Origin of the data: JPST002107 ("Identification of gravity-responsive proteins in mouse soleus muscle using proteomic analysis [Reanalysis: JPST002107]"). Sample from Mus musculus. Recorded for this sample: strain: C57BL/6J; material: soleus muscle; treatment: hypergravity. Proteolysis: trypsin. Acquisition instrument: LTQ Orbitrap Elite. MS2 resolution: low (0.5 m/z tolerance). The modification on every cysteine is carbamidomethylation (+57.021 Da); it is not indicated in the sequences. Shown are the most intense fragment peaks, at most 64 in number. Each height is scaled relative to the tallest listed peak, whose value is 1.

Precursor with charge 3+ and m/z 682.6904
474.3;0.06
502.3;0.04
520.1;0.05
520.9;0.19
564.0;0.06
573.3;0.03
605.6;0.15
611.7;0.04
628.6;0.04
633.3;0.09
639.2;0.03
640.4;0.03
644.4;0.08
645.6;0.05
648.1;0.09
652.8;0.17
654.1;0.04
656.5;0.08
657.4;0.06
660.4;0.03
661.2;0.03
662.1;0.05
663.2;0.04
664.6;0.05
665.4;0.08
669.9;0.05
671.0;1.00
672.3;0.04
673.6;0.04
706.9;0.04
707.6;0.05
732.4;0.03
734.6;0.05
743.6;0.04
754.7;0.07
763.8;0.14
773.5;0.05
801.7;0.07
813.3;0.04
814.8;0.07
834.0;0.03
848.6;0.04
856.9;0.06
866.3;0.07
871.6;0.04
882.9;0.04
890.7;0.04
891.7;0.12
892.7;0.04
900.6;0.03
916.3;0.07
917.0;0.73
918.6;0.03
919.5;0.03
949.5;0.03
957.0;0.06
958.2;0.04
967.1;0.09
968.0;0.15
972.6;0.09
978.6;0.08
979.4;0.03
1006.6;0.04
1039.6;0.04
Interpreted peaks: 644.4 -> y5, 743.6 -> y6 +V, 520.9 -> y9^2 +PQ[+0.9840]A, 763.8 -> y14^2, 633.3 -> b6, 1006.6 -> b10, 652.8 -> b13^2 +PQ[+0.9840]A, 648.1 -> y12-18^2, 645.6 -> y5 iso1
Match: DFASVLTNASPQ[+0.9840]AVNLLER
Reliability: highly likely
Elemental formula: C89H144N24O31; Precursor mass error: +3.1 ppm; Measured neutral mass: 2045.049 Da; Order taken from the database: D1-V5, T7-S10, P11-A13, N15-R19